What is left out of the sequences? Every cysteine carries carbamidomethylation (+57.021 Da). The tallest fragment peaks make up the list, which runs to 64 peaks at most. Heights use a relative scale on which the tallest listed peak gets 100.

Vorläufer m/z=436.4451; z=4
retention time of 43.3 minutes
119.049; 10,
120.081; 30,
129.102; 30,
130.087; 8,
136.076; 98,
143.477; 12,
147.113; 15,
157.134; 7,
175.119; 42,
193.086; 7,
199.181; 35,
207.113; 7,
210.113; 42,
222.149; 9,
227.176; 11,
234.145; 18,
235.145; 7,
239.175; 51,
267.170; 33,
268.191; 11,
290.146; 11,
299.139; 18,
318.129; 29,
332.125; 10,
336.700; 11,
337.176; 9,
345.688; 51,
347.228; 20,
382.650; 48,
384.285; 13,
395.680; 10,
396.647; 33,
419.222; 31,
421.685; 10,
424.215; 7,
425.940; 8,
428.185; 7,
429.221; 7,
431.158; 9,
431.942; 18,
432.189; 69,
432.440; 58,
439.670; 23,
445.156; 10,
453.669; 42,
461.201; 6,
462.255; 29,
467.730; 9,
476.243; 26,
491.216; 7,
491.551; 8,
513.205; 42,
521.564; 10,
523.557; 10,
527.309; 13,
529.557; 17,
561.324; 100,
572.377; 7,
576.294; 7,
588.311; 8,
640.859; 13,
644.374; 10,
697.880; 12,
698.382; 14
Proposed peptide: YYVAQENFPFRDR + a calcium ion in place of two protons (+37.947 Da) (site open)
Estimated probability: 40%
Not ruled out: none
Precursor neutral mass: 1741.751 Da
Labelled peaks: immonium Y = 136.076, precursor-17^4 = 432.189, precursor-17^4 M+1 = 432.440, y5^2 = 345.688, y1 = 175.119, y6^2 = 419.222, immonium F = 120.081, y7^2 = 476.243, a2 = 299.139, precursor-18^4 = 431.942, y2 = 290.146, y12^4 = 395.680, y7-17^2 = 467.730, y5-17^2 = 337.176, y3-17 = 429.221, y4-17 = 576.294

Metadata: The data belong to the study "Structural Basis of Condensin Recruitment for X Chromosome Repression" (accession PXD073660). Material from Caenorhabditis elegans was analysed. Conditions of this sample: treatment: BS3 cross-linking; dose: 0.5 mM BS3; extract: in-gel trypsin digest of cross-linked bands. Peptides were generated by digestion with trypsin. MS/MS acquired on Orbitrap Ascend.